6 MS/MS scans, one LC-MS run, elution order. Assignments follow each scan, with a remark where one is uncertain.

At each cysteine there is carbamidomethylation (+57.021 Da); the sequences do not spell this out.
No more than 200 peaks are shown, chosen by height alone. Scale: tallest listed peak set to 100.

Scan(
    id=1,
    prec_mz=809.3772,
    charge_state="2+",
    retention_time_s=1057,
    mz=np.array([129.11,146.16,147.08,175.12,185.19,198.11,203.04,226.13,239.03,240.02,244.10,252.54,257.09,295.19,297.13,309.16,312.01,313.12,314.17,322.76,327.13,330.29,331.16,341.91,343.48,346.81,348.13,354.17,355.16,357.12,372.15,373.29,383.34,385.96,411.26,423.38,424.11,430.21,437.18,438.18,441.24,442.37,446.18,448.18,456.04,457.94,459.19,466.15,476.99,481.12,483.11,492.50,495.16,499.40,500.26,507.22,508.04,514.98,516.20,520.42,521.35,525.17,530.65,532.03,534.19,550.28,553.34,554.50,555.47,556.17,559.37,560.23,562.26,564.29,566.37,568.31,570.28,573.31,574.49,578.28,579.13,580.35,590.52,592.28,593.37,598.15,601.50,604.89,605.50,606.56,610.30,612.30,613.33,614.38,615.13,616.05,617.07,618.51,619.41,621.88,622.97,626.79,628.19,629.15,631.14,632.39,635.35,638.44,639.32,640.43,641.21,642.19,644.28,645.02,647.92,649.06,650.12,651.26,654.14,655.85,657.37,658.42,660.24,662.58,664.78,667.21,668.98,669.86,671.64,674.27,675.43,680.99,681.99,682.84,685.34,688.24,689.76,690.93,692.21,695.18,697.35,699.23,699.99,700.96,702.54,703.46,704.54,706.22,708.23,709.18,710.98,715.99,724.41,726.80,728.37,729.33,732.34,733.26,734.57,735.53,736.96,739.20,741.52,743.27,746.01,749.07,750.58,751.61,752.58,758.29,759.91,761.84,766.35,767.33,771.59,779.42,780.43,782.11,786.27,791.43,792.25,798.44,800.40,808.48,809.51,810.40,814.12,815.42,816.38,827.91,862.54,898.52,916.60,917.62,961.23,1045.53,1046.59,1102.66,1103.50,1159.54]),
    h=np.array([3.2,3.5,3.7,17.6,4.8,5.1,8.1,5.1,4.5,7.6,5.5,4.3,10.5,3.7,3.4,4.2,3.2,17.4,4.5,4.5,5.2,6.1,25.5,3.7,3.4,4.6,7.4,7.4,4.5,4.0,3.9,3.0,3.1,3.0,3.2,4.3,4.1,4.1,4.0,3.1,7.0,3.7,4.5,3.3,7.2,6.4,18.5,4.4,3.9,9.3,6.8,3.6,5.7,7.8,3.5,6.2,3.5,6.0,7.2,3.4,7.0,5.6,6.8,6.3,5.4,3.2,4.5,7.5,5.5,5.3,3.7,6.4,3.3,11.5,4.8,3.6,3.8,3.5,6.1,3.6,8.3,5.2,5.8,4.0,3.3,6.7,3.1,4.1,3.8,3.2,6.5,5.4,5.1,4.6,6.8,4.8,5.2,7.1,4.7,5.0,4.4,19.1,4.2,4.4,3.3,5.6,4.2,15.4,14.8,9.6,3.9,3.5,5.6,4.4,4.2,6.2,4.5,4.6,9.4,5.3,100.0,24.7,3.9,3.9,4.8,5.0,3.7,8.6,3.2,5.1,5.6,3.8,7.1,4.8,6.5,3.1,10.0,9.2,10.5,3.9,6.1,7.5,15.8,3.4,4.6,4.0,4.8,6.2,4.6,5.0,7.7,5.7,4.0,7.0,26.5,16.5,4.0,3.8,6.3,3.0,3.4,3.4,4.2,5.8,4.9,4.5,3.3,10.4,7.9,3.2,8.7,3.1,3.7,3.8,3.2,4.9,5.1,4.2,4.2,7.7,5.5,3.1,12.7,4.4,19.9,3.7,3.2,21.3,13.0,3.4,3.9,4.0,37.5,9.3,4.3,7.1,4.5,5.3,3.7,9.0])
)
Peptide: N[+0.9840]SQQGGETSAPTQGVR, 80% / NSQQ[+0.9840]GGETSAPTQGVR, 10% / NSQ[+0.9840]QGGETSAPTQGVR, 5%
The site of the modification is ambiguous.
Measured neutral mass: 1616.740 Da
Labelled peaks (best match): 657.37 is y6 | 916.60 is y9 | 728.37 is y7 | 331.16 is b3 or y3 | 658.42 is y6 13C | 815.42 is y8 | 459.19 is b4 or y4 | 175.12 is y1 or a2 | 313.12 is b3-H2O | 816.38 is y8 13C | 800.40 is parent-H2O 2+ | 257.09 is y2-NH3 | 917.62 is y9 13C | 1159.54 is y12 | 203.04 is b2 | 516.20 is b5 | 1045.53 is y10 | 560.23 is y5 | 556.17 is b6-NH3 | 674.27 is a7 | 1046.59 is y10 13C | 786.27 is b8-NH3 | 898.52 is y9-H2O | 573.31 is b6

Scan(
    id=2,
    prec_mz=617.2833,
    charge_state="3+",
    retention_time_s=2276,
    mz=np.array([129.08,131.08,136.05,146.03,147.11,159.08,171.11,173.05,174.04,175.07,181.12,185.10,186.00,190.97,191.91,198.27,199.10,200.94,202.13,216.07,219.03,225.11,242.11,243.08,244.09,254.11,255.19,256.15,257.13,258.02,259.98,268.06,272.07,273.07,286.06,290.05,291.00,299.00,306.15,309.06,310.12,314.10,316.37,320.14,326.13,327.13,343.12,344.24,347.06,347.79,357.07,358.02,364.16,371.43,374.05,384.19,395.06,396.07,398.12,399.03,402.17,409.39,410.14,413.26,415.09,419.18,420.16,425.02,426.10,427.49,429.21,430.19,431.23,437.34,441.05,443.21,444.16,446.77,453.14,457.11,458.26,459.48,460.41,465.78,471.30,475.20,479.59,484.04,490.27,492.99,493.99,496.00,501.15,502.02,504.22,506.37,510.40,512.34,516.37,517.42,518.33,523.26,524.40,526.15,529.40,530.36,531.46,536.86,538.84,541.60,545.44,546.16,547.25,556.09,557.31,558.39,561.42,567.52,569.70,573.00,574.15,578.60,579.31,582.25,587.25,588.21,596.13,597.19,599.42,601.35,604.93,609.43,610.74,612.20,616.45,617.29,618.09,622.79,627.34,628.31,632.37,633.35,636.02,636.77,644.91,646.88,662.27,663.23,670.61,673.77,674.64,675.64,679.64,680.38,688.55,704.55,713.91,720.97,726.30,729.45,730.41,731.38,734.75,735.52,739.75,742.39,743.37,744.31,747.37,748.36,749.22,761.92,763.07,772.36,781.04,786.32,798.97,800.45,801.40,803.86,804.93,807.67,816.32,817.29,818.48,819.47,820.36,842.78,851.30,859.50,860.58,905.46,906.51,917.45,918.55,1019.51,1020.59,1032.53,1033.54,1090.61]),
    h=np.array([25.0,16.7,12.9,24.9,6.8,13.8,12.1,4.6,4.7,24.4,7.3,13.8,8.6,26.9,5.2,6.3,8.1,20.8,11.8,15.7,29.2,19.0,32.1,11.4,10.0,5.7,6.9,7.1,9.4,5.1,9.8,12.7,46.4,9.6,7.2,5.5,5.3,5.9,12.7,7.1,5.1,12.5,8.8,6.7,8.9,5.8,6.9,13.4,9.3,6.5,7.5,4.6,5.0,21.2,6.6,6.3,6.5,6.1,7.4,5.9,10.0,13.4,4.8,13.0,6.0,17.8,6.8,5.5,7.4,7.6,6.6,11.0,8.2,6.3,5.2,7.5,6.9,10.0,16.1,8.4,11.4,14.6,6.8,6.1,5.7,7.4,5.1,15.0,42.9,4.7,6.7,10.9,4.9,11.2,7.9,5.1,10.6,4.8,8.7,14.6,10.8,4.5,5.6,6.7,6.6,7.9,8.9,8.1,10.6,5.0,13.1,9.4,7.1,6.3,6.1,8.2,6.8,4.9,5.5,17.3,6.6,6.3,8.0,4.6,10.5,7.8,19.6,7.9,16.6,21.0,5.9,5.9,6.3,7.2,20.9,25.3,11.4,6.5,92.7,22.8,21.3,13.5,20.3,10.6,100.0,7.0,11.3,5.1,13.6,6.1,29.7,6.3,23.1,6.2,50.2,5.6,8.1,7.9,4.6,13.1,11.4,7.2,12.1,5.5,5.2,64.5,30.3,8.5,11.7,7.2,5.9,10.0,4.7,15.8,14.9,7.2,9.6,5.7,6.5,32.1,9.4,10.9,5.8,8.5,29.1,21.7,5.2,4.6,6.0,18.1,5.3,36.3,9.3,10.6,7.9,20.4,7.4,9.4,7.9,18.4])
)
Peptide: MSAGQSPTANYN[+0.9840]HALMR, 99%
Monoisotopic mass: 1848.8247 Da; Precursor error: +1.8 ppm; Measured neutral mass: 1848.828 Da; Residues whose order the peaks leave open: M1-S2, P7-A9
Labelled peaks: 644.91 is y11 2+ | 627.34 is y5 | 742.39 is y6 | 688.55 is y12 2+ | 272.07 is b3-H2O | 490.27 is y4 | 905.46 is y7 | 743.37 is y6 13C | 219.03 is b2 | 175.07 is y1 | 628.31 is y5 13C | 1019.51 is y8 | 419.18 is y3 | 781.04 is y14 2+ | 136.05 is imm. Y | 306.15 is y2 | 510.40 is y8 2+ | 402.17 is y3-NH3 | 347.06 is b4 | 906.51 is y7 13C | 1020.59 is y8 13C | 475.20 is b5 | 420.16 is y3 13C | 290.05 is b3

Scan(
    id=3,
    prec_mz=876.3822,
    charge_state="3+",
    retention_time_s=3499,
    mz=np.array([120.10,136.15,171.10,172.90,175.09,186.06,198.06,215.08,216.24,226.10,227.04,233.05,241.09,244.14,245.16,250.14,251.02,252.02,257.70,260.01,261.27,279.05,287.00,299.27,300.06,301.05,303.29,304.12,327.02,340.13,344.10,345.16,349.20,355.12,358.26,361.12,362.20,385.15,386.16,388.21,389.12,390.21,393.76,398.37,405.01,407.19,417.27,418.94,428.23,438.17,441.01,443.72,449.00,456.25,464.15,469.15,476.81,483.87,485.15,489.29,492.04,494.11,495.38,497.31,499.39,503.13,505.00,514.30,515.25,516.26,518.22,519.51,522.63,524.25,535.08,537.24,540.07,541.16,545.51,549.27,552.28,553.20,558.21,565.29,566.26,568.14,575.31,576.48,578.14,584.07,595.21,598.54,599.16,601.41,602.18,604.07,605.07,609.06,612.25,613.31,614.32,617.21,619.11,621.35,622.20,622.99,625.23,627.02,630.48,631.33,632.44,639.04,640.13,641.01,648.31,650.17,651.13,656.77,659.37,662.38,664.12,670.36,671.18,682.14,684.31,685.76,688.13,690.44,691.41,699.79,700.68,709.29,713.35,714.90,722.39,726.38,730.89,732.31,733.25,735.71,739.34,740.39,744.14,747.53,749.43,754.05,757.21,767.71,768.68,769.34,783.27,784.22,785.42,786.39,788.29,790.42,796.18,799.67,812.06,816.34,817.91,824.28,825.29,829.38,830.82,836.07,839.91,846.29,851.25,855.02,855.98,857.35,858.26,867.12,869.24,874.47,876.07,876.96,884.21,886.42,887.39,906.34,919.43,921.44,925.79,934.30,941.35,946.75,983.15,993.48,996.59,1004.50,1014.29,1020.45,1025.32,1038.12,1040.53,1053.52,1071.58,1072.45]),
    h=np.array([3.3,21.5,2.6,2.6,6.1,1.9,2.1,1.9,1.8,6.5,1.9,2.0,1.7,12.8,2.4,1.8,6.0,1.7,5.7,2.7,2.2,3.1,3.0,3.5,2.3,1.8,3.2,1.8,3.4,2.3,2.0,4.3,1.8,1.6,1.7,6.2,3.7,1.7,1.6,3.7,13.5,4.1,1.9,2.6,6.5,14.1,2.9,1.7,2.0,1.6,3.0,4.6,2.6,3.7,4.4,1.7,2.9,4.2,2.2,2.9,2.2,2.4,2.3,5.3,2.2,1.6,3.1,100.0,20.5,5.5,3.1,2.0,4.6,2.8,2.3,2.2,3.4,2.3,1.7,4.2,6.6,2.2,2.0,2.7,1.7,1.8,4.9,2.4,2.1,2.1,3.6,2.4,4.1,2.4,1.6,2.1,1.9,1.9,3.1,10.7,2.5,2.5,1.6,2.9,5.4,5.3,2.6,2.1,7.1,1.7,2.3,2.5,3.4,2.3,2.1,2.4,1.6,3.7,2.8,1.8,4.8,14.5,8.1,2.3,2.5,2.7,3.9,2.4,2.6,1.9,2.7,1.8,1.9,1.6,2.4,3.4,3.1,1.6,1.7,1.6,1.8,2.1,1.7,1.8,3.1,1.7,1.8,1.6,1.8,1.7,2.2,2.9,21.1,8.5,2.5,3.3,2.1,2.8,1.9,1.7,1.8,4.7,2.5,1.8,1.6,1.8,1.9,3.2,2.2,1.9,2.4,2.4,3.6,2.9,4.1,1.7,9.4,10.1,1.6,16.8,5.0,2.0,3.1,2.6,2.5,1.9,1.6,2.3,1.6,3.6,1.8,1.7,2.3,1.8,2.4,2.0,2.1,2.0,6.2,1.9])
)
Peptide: ENYYSSFTSAQDYGQTN[+0.9840]GVPNQR, 98%
Monoisotopic mass: 2626.1208 Da; Precursor error: +1.5 ppm; Measured neutral mass: 2626.125 Da; Residues whose order the peaks leave open: E1-N2, Y4-Y13, G14-Q15, Q22-R23
Labelled peaks: 514.30 is y4 | 136.15 is imm. Y | 785.42 is y7 | 515.25 is y4 13C | 886.42 is y8 | 670.36 is y6 | 407.19 is b3 | 389.12 is b3-H2O | 244.14 is b2 | 613.31 is y5 | 786.39 is y7 13C | 671.18 is y6 13C | 1071.58 is y10 | 887.39 is y8 13C | 120.10 is imm. F | 303.29 is y2 | 417.27 is y3 | 614.32 is y5 13C | 1072.45 is y10 13C

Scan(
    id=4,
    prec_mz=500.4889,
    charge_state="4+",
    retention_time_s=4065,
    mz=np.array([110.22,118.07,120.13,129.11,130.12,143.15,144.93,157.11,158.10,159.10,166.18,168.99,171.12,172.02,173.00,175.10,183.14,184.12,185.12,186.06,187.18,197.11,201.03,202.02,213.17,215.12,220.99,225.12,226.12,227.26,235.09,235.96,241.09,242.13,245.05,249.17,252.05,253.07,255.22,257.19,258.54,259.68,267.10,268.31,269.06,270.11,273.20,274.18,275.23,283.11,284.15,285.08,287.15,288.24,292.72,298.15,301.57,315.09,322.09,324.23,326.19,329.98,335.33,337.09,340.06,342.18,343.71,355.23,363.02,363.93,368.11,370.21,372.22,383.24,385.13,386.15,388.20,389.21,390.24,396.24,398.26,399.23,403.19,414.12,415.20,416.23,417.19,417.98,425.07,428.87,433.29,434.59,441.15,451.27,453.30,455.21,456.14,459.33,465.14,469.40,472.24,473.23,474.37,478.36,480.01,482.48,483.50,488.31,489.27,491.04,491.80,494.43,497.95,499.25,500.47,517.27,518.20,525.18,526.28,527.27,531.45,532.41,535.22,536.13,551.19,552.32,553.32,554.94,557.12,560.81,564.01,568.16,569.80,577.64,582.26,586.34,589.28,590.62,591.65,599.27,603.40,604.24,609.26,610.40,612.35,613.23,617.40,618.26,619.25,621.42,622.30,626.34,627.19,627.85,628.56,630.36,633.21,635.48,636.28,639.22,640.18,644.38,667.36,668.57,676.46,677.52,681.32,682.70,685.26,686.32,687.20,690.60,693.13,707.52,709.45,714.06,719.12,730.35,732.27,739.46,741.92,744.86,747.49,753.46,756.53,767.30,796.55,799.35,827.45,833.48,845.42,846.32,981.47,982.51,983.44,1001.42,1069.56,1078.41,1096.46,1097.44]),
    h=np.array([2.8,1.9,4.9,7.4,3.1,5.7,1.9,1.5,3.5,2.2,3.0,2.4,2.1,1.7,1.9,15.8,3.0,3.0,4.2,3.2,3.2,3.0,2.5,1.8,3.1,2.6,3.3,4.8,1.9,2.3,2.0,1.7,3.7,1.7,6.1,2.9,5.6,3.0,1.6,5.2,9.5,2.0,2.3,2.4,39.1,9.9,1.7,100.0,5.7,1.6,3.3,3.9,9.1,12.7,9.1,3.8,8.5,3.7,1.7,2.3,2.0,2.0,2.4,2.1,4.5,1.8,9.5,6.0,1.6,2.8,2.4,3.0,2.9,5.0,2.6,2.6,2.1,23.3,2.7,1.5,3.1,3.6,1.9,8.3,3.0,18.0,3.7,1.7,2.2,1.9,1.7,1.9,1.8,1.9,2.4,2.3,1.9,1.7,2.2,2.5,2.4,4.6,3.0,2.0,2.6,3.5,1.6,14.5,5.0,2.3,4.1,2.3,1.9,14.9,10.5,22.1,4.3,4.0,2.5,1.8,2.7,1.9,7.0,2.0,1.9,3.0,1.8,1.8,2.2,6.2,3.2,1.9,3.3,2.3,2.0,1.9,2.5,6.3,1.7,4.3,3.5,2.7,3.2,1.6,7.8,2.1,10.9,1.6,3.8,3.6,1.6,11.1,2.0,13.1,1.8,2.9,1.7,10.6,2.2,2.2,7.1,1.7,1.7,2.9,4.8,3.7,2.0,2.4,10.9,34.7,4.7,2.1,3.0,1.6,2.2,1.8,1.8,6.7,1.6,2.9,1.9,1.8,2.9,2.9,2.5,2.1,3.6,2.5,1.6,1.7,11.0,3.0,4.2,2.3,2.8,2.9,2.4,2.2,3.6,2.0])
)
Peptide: MHFTIN[+0.9840]GQSHDIEVDVR, 98%
Monoisotopic mass: 1997.9265 Da; Precursor error: -0.0 ppm; Measured neutral mass: 1997.926 Da; Residues whose order the peaks leave open: M1-H2, G7-Q8, S9-H10
Labelled peaks: 274.18 is y2 | 269.06 is b2 | 389.21 is y3 | 517.27 is b4 | 416.23 is b3 | 175.10 is y1 | 488.31 is y4 | 627.85 is y11 2+ | 626.34 is b11-H2O 2+ | 845.42 is y7 | 617.40 is y5 | 685.26 is y12 2+ | 635.48 is b11 2+ | 730.35 is y6 | 120.13 is imm. F | 518.20 is b4 13C | 417.19 is b3 13C | 241.09 is a2 | 846.32 is y7 13C | 630.36 is b5 | 390.24 is y3 13C | 1069.56 is y9 | 388.20 is a3 | 618.26 is y5 13C

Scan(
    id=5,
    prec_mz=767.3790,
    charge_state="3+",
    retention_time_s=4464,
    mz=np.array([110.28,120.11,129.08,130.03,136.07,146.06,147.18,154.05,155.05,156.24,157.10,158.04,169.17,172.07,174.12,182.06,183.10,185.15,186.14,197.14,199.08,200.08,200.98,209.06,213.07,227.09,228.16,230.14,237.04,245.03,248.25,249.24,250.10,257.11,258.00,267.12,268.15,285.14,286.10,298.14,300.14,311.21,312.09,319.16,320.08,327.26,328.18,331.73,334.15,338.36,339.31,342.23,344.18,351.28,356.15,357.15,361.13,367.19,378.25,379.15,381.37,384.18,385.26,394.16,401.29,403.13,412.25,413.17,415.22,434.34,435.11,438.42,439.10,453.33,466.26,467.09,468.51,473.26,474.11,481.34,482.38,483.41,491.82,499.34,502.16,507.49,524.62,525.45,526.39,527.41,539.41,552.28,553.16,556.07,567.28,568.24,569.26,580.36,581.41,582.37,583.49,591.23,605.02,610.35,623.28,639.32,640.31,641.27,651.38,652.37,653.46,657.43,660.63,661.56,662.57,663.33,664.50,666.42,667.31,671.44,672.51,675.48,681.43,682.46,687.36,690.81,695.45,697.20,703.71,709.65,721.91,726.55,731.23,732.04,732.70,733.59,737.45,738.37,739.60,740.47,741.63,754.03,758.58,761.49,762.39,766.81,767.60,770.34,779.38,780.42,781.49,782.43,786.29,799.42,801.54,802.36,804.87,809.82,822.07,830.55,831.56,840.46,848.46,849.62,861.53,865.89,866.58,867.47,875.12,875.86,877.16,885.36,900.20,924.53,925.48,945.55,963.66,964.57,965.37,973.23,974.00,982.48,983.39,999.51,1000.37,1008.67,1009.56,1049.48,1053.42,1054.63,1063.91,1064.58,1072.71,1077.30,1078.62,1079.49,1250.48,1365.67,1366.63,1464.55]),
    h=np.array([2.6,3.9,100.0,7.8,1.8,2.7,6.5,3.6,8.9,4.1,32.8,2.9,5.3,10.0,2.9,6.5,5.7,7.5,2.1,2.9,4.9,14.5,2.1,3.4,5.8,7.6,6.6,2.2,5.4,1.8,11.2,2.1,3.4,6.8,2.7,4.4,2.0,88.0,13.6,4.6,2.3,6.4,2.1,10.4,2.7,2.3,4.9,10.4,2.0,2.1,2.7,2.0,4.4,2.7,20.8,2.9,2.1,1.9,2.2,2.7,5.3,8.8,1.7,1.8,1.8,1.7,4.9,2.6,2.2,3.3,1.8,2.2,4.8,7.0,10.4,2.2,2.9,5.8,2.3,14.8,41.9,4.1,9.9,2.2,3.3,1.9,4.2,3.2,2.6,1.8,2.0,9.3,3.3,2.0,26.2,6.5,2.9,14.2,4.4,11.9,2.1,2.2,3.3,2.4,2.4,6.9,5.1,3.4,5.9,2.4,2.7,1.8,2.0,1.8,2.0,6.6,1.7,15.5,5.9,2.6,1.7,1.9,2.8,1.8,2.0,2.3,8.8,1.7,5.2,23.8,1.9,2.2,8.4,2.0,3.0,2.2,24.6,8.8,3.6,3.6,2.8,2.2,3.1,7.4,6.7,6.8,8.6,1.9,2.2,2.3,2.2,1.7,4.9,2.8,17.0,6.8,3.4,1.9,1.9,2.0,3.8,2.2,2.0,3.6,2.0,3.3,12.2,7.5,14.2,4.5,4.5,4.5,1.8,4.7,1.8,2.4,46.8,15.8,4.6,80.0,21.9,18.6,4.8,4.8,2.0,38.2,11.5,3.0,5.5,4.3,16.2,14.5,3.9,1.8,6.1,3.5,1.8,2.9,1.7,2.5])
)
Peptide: GVQAPVFHVN[+0.9840]GDDPEAVTFATK, 90%
Monoisotopic mass: 2299.1121 Da; Precursor error: +1.3 ppm; Measured neutral mass: 2299.115 Da; Residues whose order the peaks leave open: G1-V2, H8-V9, N10-D12, P14-E15
Labelled peaks: 129.08 is a2 or y1-H2O | 285.14 is b3 | 973.23 is y18 2+ | 963.66 is y9 | 482.38 is y9 2+ | 1008.67 is y19 2+ | 157.10 is b2 | 567.28 is y5 | 737.45 is y7 | 356.15 is b4 | 982.48 is b19-H2O 2+ | 801.54 is y15 2+ | 964.57 is y9 13C | 666.42 is y6 | 875.12 is y16 2+ | 866.58 is y8 or y16-NH3 2+ | 248.25 is y2 | 466.26 is y4 | 319.16 is y3 | 552.28 is b6 | 738.37 is y7 13C | 453.33 is b5 | 147.18 is y1 | 568.24 is y5 13C | 1078.62 is y10 | 667.31 is y6 13C | 267.12 is b3-H2O | 120.11 is imm. F | 1079.49 is y10 13C | 553.16 is b6 13C | 357.15 is b4 13C | 1365.67 is y13 | 681.43 is b7-H2O | 945.55 is y9-H2O | 467.09 is y4 13C | 230.14 is y2-H2O | 848.46 is y8-H2O | 1366.63 is y13 13C

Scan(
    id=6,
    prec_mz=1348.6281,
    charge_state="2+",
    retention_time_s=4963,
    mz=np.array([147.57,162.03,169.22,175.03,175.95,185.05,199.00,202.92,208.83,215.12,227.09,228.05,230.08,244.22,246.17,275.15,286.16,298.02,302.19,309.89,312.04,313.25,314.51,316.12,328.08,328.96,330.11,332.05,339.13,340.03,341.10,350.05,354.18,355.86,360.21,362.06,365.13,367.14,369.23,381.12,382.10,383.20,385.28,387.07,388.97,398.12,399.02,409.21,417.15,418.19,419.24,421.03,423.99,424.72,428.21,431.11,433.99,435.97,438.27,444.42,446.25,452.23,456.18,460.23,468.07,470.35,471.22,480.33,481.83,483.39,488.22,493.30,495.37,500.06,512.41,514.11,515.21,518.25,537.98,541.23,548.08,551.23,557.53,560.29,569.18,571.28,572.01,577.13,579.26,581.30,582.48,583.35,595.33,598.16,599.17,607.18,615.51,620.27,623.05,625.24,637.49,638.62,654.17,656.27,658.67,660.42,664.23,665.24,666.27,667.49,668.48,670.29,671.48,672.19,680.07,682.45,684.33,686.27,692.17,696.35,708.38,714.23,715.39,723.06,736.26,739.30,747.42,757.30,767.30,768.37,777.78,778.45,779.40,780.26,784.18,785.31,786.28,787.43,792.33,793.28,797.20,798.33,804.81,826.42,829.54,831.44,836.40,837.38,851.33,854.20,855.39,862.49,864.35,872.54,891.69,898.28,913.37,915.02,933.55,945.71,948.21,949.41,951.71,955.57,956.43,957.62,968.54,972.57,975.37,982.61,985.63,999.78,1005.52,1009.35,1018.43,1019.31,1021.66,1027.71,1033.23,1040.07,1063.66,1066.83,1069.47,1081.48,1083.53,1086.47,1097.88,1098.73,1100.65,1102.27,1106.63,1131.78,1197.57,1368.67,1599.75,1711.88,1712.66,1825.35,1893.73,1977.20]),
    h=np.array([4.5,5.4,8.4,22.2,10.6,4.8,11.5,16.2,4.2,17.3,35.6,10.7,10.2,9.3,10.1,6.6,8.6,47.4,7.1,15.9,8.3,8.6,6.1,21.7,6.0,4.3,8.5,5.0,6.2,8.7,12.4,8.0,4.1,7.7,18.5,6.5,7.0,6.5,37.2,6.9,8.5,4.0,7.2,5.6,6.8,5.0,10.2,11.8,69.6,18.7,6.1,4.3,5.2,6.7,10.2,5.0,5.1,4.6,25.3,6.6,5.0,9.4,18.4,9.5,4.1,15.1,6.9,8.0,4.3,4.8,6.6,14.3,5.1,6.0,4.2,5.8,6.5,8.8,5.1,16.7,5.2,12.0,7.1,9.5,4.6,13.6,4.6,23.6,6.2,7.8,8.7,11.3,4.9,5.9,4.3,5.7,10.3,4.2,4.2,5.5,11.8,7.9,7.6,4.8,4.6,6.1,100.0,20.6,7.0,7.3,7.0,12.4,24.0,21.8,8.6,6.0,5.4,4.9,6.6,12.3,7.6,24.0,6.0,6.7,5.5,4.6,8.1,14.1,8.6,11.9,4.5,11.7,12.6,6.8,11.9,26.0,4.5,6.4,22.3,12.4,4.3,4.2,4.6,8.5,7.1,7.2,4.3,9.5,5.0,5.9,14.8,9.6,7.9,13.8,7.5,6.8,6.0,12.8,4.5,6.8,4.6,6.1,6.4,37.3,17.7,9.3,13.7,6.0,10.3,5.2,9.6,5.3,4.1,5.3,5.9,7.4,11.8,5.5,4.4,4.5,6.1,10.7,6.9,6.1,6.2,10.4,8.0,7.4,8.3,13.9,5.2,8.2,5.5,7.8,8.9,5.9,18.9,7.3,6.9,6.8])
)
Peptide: SDITPEAASILDN[+0.9840]AITQYQSCGNAR, 90%
Monoisotopic mass: 2695.2395 Da; Precursor error: +0.8 ppm; Measured neutral mass: 2695.242 Da; Residues whose order the peaks leave open: S1-D2, T4-P5, E6-A7, S9-N13, A14-Q17, C21-G22, A24-R25
Labelled peaks: 664.23 is y6 | 417.15 is y4 or b4 | 298.02 is b3-H2O | 955.57 is y8 | 785.31 is b8 | 714.23 is b7 | 577.13 is y5 | 792.33 is y7 | 175.03 is y1 or a2 | 316.12 is b3 | 665.24 is y6 13C | 360.21 is y3 | 202.92 is b2 | 757.30 is a8 | 793.28 is y7 13C | 696.35 is b7-H2O | 246.17 is y2 | 767.30 is b8-H2O | 1368.67 is y12 | 1893.73 is y17-H2O | 715.39 is b7 13C | 514.11 is b5 | 625.24 is b6-H2O | 686.27 is a7 | 185.05 is b2-H2O | 786.28 is b8 13C

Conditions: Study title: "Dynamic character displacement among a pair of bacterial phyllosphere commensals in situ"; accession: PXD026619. Organisms in this study: Rhizobium sp. Leaf68 and Sphingomonas sp. Leaf257. Two leaf commensal bacteria, Sphingomonas Leaf257 and Rhizobium Leaf68, were recovered from Arabidopsis phyllosphere after mono- or co-colonization and their proteomes compared. Growth on agar served as a reference to in planta conditions. The aim was to test whether co-occurrence shifts proteome allocation. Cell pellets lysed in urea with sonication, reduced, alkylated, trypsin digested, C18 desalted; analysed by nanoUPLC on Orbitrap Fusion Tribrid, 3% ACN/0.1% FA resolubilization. The peptides come from proteins digested with trypsin. Peptides were fragmented with HCD and the spectra were recorded on Orbitrap Fusion. Fragment tolerance: 0.5 m/z.